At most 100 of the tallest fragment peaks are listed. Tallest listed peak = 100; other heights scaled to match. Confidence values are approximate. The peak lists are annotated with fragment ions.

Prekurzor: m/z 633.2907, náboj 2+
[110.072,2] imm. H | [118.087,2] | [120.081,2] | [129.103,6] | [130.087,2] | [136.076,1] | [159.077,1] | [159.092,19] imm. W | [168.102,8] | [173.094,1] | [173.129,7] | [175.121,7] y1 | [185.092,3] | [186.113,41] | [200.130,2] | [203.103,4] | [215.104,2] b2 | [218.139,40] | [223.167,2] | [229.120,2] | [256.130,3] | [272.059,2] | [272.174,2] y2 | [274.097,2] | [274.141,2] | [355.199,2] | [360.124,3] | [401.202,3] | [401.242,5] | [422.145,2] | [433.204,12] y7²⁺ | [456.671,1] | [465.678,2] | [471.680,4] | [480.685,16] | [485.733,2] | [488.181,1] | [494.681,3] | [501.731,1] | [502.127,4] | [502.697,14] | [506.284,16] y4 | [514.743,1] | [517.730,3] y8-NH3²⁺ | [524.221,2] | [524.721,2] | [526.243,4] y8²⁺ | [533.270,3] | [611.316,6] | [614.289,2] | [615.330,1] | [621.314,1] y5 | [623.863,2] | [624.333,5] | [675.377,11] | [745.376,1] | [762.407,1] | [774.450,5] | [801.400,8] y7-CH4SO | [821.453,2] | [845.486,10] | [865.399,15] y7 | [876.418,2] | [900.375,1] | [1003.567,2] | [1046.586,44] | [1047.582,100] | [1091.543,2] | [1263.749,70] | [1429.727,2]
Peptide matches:
#1 DVWPM[Oxidation]DPHPR [90%]
Modified residues: oxidation on M5
Elemental formula: C56H80N16O16S
Monoisotopic mass: 1264.5659 Da
Bonds covered: 6 of 9
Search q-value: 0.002
Organism: Homo sapiens

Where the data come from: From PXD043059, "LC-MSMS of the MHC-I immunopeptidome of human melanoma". The biological material was derived from Homo sapiens. Protease: none. Spectrometer: orbitrap.